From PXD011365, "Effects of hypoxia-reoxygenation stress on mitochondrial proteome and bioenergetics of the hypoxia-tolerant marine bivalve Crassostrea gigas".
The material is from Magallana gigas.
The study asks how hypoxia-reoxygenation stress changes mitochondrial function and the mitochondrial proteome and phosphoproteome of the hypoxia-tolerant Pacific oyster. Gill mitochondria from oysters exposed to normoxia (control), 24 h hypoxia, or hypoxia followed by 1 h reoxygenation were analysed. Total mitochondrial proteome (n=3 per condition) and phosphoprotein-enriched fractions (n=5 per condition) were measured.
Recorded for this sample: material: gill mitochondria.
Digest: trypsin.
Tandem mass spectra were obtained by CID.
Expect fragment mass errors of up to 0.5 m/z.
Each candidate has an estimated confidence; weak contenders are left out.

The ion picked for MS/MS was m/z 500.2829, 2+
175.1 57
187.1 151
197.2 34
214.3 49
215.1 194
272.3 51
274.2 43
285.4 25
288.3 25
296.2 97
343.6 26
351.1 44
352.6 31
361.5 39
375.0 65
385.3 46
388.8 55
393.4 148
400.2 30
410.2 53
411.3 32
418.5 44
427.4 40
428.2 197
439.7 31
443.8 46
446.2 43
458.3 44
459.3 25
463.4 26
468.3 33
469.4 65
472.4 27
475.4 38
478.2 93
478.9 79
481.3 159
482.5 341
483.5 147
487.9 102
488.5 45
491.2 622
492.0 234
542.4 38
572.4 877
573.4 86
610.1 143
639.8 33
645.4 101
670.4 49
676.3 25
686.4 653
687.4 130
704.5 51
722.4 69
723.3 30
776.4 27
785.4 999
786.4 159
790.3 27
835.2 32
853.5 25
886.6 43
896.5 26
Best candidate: LTVNPNSVR
Certainty: firm
Runners-up: n/a
Error: +0.4 ppm
Intensity explained: 62%
Neutral mass: 998.551 Da
Order taken from the database: N6-S7
Fragment ions:
y1 175.1
y2 274.2
y4 475.4
y5 572.4
y6 686.4
y7 785.4
y7^2 393.4
y8 886.6
b2 215.1
b4 428.2
y4-NH3 458.3
b2-H2O 197.2
b3-H2O 296.2
b4-H2O 410.2
a2 187.1
prec-H2O^2 491.2
y5 iso1 573.4
y6 iso1 687.4
y7 iso1 786.4